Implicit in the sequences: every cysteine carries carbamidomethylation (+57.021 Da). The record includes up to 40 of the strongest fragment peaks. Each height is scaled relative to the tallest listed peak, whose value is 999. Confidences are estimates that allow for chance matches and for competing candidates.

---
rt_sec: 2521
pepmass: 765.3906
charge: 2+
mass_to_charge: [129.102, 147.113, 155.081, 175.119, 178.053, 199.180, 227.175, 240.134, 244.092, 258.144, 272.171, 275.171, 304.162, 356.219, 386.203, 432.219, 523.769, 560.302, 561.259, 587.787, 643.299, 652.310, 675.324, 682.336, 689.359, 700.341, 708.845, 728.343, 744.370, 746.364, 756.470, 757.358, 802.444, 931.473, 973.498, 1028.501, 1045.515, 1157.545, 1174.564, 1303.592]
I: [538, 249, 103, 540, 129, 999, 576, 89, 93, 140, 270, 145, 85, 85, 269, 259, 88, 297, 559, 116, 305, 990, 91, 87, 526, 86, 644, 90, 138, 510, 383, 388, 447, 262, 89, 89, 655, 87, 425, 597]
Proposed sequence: ILEENELKEQER
Confidence: 0.99
Modifications: none
Elemental formula: C64H108N18O25
Theoretical neutral mass: 1528.7733 Da
Precursor error: -4.3 ppm
Share of listed intensity explained: 72%
Backbone bonds with an ion: 11 of 11
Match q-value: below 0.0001
Organism: Saccharomyces cerevisiae
Neutral mass: 1528.767 Da
Fragment ions:
175.119 y_1
199.180 a_2
227.175 b_2
240.134 KE-H2O internal
244.092 EN internal
258.144 KE internal
304.162 y_2
356.219 b_3
386.203 KEQ internal
432.219 y_3
561.259 y_4
587.787 y_9++
643.299 y_10-H2O++
652.310 y_10++
689.359 y_5
700.341 y_11-NH3++
708.845 y_11++
728.343 b_6
802.444 y_6
931.473 y_7
1028.501 y_8-NH3
1045.515 y_8
1157.545 y_9-NH3
1174.564 y_9
1303.592 y_10

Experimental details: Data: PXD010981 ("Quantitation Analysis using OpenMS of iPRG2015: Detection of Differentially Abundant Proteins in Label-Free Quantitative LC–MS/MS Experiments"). Species: Saccharomyces cerevisiae. Protease: trypsin. Instrument: Q Exactive (fragmentation by HCD).